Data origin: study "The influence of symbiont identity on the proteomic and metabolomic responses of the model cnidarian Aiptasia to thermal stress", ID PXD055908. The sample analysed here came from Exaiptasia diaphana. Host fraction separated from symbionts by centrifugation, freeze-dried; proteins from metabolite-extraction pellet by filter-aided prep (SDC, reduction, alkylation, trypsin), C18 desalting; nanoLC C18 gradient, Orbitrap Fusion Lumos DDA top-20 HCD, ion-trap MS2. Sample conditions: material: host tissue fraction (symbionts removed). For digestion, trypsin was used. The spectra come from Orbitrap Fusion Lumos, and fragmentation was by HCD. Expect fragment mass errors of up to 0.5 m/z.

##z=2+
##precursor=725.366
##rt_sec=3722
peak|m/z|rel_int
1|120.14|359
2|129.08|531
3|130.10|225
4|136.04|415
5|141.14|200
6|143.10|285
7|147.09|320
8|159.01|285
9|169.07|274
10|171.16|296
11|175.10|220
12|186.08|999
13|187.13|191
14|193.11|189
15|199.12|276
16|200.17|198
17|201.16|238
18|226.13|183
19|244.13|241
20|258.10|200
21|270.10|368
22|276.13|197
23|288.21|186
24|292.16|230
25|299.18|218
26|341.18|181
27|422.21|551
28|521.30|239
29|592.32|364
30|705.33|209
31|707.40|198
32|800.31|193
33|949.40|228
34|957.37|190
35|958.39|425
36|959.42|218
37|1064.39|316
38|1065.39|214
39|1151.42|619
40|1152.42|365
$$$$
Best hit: ANLSDDEIAVFQK
Assignment confidence: 99%
Mods: none; Chemical formula: C63H100N16O23; Matched intensity: 51%; Bonds covered: 9 of 12; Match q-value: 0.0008; Observed mass: 1448.717 Da; Order not fixed by the main ion series: A1-N2, D6-E7, F11-Q12
Assigned peaks: 147.09 = y1; 422.21 = y3; 521.30 = y4; 592.32 = y5; 705.33 = y6; 949.40 = y8; 1064.39 = y9; 1151.42 = y10; 186.08 = b2; 299.18 = b3; 129.08 = y1-H2O; 258.10 = y2-NH3; 169.07 = b2-NH3; 120.14 = immonium F; 1065.39 = y9 13C; 1152.42 = y10 13C